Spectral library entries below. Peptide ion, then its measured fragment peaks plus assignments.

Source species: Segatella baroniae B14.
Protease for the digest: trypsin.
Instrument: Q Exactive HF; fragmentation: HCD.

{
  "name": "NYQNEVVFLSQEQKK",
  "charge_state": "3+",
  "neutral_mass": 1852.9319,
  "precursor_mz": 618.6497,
  "MZ": [129.1021, 136.0755, 146.0598, 147.1126, 188.0702, 216.0975, 226.0815, 233.0916, 244.0907, 250.1180, 275.2070, 278.1128, 343.1605, 355.1235, 372.1581, 403.2664, 406.1699, 426.1968, 454.1916, 504.2790, 532.3086, 545.1978, 553.2614, 553.8137, 554.3293, 603.3487, 649.2567, 660.3673, 724.8891, 747.3983, 748.4106, 779.9141, 780.4091, 788.9168, 860.4822, 875.4423, 1007.5503, 1106.6188, 1116.6055, 1205.6849],
  "h": [1635, 7080, 2250, 865, 876, 1155, 1416, 2695, 2109, 8525, 848, 1343, 2600, 2096, 1284, 1061, 1015, 1115, 2457, 1454, 1460, 1199, 1359, 1418, 1259, 1060, 1012, 1278, 2130, 8892, 2318, 2091, 3362, 906, 5645, 1353, 10000, 6475, 1276, 1791],
  "assignment": ["y1-H2O", "immonium Y", "", "y1", "", "int SQ", "int NE-H2O", "", "int NE", "a2", "y2", "b2", "int NEV", "", "", "y3", "b3", "", "", "y8^2+", "y4", "", "", "y9^2+", "", "y10^2+", "b5", "y5", "y12^2+", "y6", "", "y13-H2O^2+", "y13-NH3^2+", "y13^2+", "y7", "", "y8", "y9", "", "y10"]
}
Match confidence: 0.99

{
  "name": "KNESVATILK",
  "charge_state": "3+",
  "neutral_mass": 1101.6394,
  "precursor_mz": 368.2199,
  "MZ": [84.0449, 84.0813, 86.0969, 120.0808, 129.1023, 130.0864, 136.0757, 143.1178, 147.1127, 171.1128, 173.0922, 187.1439, 197.1281, 212.1029, 215.1389, 229.6212, 240.1701, 242.1866, 243.1449, 244.0926, 260.1967, 268.1653, 286.1767, 313.1143, 322.1870, 331.1250, 354.1770, 372.1866, 373.2804, 424.1822, 441.2092, 442.1973, 448.2300, 459.2195, 474.3286, 527.3552, 540.2788, 541.2690, 545.3653, 558.2881],
  "h": [1334, 10000, 9253, 1155, 7085, 3330, 1859, 1023, 7236, 1251, 1136, 3452, 1042, 1353, 2583, 1879, 1235, 1327, 1348, 1281, 9175, 4395, 1357, 1388, 931, 1207, 950, 2129, 4150, 2374, 4792, 1946, 1210, 5640, 5664, 3250, 1437, 959, 6562, 3743],
  "assignment": ["immonium E-H2O", "immonium K-NH3", "immonium L/I", "", "y1-H2O", "y1-NH3", "", "int VA-CO", "y1", "int VA", "int AT", "y3^2+", "int TI-H2O", "", "int TI", "", "", "y2-H2O", "b2", "int NE", "y2", "int ATI-H2O", "int ATI", "int NES-H2O", "", "int NES", "b3-H2O", "b3", "y3", "", "b4-H2O", "b4-NH3", "", "b4", "y4", "y5-H2O", "b5-H2O", "", "y5", "b5"]
}
Match confidence: 0.99

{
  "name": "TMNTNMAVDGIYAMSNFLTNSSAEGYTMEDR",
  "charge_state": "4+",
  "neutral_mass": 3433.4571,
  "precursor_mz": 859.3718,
  "MZ": [276.1342, 290.1462, 460.2194, 550.2297, 579.2932, 589.2771, 607.2858, 651.2753, 660.3095, 678.3260, 693.2677, 746.2952, 747.2819, 764.3022, 814.3397, 842.4125, 863.3821, 871.3622, 889.4708, 964.4727, 965.4905, 1000.4028, 1018.4075, 1035.4319, 1071.4413, 1148.5077, 1158.4664, 1177.5906, 1178.6082, 1179.5856, 1245.5026, 1249.6292, 1342.5170, 1350.6788, 1359.5574, 1360.5420, 1443.5569, 1460.5914, 1461.5746, 1573.6772],
  "h": [1390, 1555, 5816, 2949, 1639, 1330, 4454, 6909, 1339, 4274, 2173, 1732, 2274, 1344, 3277, 2154, 1223, 10000, 2019, 2169, 3140, 6643, 2103, 3494, 5647, 2442, 4132, 1841, 3116, 1193, 3374, 1233, 1302, 1197, 2884, 1753, 1661, 3606, 2734, 1561],
  "assignment": ["", "y2", "", "y4", "", "", "", "y5", "", "", "b6", "b7-H2O", "b7-NH3", "b7", "y6", "", "b8", "y7", "", "", "", "y8", "b10-NH3", "b10", "y9", "b11", "y10", "", "", "", "y11", "", "y12-NH3", "", "y12", "", "y13-NH3", "y13", "", "y14"]
}
Match confidence: 0.99

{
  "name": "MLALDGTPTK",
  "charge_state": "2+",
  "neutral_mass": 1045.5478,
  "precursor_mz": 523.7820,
  "MZ": [84.0815, 86.0971, 87.0560, 89.1563, 104.0534, 120.0812, 129.1027, 130.0867, 147.1131, 157.1339, 159.0921, 169.1338, 172.1158, 185.1288, 199.1082, 207.1133, 217.1374, 245.1322, 248.1608, 273.1199, 316.1693, 327.1326, 327.2026, 340.1876, 345.2137, 365.2184, 440.2132, 446.2615, 458.2237, 485.2729, 503.2835, 600.3005, 618.3110, 704.3990, 713.3840, 731.3950, 775.4376, 784.4227, 802.4323, 915.5155],
  "h": [308, 1368, 444, 189, 2749, 271, 425, 287, 688, 707, 191, 159, 3149, 551, 363, 575, 10000, 3196, 359, 220, 1626, 170, 496, 156, 4849, 141, 149, 240, 223, 653, 1587, 258, 1906, 671, 218, 1782, 157, 595, 4536, 803],
  "assignment": ["immonium K-NH3", "immonium L/I", "", "", "immonium M", "", "y1-H2O", "y1-NH3", "y1", "int LA-CO", "", "", "", "int LA", "int TP", "", "a2", "b2", "y2", "", "b3", "", "y3-H2O", "", "y3", "", "", "y4", "", "y5-H2O", "y5", "y6-H2O", "y6", "", "y7-H2O", "y7", "", "y8-H2O", "y8", "y9"]
}
Match confidence: 0.99

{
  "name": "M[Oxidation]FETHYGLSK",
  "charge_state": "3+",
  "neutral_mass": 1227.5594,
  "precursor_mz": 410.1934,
  "MZ": [86.0969, 87.0558, 88.0398, 110.0716, 115.0868, 120.0810, 127.0867, 129.1023, 130.0864, 136.0757, 141.1022, 143.1180, 147.1128, 155.1176, 169.0971, 175.1189, 183.1129, 186.1236, 200.1393, 214.1184, 216.1347, 228.1341, 234.1447, 239.1142, 242.1258, 285.6367, 288.2029, 292.6481, 346.1831, 388.8601, 394.6935, 403.2177, 404.2507, 483.2421, 567.3168, 584.2900, 700.4163, 731.3578, 788.3793, 798.3630],
  "h": [9575, 2076, 3977, 4902, 1678, 6821, 2228, 6094, 3164, 6040, 3289, 1610, 3457, 1337, 3027, 2355, 1505, 10000, 7637, 2135, 1241, 2052, 3184, 1284, 1403, 3884, 1389, 1713, 2827, 2910, 3838, 1769, 3513, 3528, 3086, 4233, 1650, 1797, 8955, 2776],
  "assignment": ["immonium L/I", "", "", "immonium H", "", "immonium F", "", "y1-H2O", "y1-NH3", "immonium Y", "", "", "y1", "", "", "", "", "", "", "", "y2-H2O", "", "y2", "int TH", "", "", "", "", "", "precursor-CH4SO^3+", "", "y7^2+", "y4", "", "y5", "", "", "", "", ""]
}
Match confidence: 0.99